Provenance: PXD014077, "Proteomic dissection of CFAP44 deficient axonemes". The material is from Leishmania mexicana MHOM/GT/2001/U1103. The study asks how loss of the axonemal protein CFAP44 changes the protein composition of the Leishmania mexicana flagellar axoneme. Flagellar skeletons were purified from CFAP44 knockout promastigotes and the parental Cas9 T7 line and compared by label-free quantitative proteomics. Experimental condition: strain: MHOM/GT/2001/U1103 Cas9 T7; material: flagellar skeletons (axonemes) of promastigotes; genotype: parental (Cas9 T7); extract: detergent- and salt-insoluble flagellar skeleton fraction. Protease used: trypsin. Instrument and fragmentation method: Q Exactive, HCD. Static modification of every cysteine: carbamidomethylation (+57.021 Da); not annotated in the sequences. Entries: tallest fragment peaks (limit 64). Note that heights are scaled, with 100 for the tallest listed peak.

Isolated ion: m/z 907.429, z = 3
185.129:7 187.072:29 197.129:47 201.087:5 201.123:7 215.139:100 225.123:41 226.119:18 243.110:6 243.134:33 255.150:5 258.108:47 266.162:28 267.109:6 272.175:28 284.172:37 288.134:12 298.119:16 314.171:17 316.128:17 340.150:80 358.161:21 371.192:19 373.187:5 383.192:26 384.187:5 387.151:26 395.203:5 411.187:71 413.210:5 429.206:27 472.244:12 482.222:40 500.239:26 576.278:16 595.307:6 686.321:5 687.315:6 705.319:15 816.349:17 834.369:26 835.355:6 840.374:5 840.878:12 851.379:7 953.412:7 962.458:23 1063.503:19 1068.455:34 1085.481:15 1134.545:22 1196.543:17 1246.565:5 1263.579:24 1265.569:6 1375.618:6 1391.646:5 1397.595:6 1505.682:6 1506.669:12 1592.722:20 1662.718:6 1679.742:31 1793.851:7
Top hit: EIDAALEWLSSNQEATKEEYEHK (confidence 0.99)
PTMs: none; Share of listed intensity explained: 73%; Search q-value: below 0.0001; Precursor neutral mass: 2719.265 Da; Stretches of unproven order: E1-I2, L6-L9, H22-K23
Assignments:
185.129 7 int AL
187.072 29 int DA
197.129 47 unknown
201.087 5 int EA
201.123 7 int LS
215.139 100 a2
225.123 41 b2-H2O
226.119 18 unknown
243.110 6 int NQ
243.134 33 b2
255.150 5 unknown
258.108 47 int QE
266.162 28 y2-H2O
267.109 6 int EH
272.175 28 unknown
284.172 37 y2
288.134 12 int EW-CO
298.119 16 int EW-H2O
314.171 17 int ALE
316.128 17 int EW
340.150 80 b3-H2O
358.161 21 b3
371.192 19 int IDAA
373.187 5 unknown
383.192 26 unknown
384.187 5 unknown
387.151 26 unknown
395.203 5 y3-H2O
411.187 71 b4-H2O
413.210 5 y3
429.206 27 unknown
472.244 12 unknown
482.222 40 b5-H2O
500.239 26 b5
576.278 16 y4
595.307 6 b6-H2O
686.321 5 unknown
687.315 6 y5-H2O
705.319 15 y5
816.349 17 y6-H2O
834.369 26 y6
835.355 6 unknown
840.374 5 y14++
840.878 12 unknown
851.379 7 unknown
953.412 7 unknown
962.458 23 y7
1063.503 19 y8
1068.455 34 unknown
1085.481 15 unknown
1134.545 22 y9
1196.543 17 unknown
1246.565 5 y10-NH3
1263.579 24 y10
1265.569 6 unknown
1375.618 6 unknown
1391.646 5 y11
1397.595 6 unknown
1505.682 6 y12
1506.669 12 unknown
1592.722 20 y13
1662.718 6 y14-NH3
1679.742 31 y14
1793.851 7 unknown